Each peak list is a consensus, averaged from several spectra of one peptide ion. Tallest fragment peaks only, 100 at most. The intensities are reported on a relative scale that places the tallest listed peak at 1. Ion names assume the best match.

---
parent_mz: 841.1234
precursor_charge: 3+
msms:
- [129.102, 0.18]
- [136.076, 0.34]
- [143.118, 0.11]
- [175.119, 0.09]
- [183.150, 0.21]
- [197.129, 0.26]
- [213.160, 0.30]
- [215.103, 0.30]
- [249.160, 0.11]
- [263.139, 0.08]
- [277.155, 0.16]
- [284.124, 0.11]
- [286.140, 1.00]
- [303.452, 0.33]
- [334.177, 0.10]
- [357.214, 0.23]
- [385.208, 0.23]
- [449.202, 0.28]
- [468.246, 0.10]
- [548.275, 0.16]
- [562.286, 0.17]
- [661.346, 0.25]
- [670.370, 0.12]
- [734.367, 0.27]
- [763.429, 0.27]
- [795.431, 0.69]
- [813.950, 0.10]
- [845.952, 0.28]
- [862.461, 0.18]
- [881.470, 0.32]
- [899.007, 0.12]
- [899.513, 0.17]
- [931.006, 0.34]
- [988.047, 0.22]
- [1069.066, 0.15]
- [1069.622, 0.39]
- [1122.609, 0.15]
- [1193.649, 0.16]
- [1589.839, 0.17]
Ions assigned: 136.076 (Imm-Y) | 175.119 (y1) | 213.160 (internal IV) | 215.103 (b2) | 249.160 (internal YI-CO) | 263.139 (internal VY) | 277.155 (internal YI) | 284.124 (internal PGE) | 286.140 (b3) | 334.177 (internal AVY) | 357.214 (a4) | 385.208 (b4) | 449.202 (internal DAVY) | 468.246 (internal PGEIA) | 548.275 (b5) | 661.346 (b6) | 670.370 (y6-CH4SO) | 734.367 (y6) | 763.429 (y14-CH4SO^2+) | 795.431 (y14^2+) | 813.950 (y15-CH4SO^2+) | 845.952 (y15^2+) | 862.461 (y7) | 881.470 (y16^2+) | 899.007 (y17-CH4SO^2+) | 899.513 (y17-CH4SO^2+ 13C) | 931.006 (y17^2+) | 1069.066 (y19^2+) | 1122.609 (y9) | 1193.649 (y10) | 1589.839 (y14)
Peptide call: VDAVYIVATPGEIAFIKPM(+15.99)IAMR - low or VDAVYIVATPGEIAFIKPMIAM(+15.99)R - low
Localization is not certain.
Protein's organism: Escherichia coli

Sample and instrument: Organism: Escherichia coli. The spectra were recorded with HCD fragmentation.